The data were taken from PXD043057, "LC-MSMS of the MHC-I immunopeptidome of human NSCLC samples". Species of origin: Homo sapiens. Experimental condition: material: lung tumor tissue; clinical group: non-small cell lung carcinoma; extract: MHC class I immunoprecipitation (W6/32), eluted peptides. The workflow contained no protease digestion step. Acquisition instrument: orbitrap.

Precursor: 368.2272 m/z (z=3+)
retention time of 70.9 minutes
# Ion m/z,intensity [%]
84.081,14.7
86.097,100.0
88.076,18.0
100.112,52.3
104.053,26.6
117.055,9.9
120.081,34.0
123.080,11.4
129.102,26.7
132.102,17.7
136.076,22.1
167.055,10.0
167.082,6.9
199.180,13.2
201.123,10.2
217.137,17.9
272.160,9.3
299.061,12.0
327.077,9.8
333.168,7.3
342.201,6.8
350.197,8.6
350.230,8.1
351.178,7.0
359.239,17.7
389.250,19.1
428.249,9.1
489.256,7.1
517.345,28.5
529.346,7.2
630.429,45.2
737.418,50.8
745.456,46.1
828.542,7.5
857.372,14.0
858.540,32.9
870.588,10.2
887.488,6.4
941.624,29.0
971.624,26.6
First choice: MLLDIKTRL
Assignment confidence: 0.99
Mods: none | Elemental formula: C49H91N13O13S | Matched intensity: 47% | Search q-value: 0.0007 | Measured neutral mass: 1101.660 Da
What each peak is: {"86.097": "Imm-L/I", "745.456": "y6", "630.429": "y5", "858.540": "y7", "517.345": "y4", "104.053": "Imm-M", "971.624": "y8", "389.250": "y3", "217.137": "a2", "132.102": "y1", "84.081": "Imm-K-NH3", "342.201": "LLD internal"}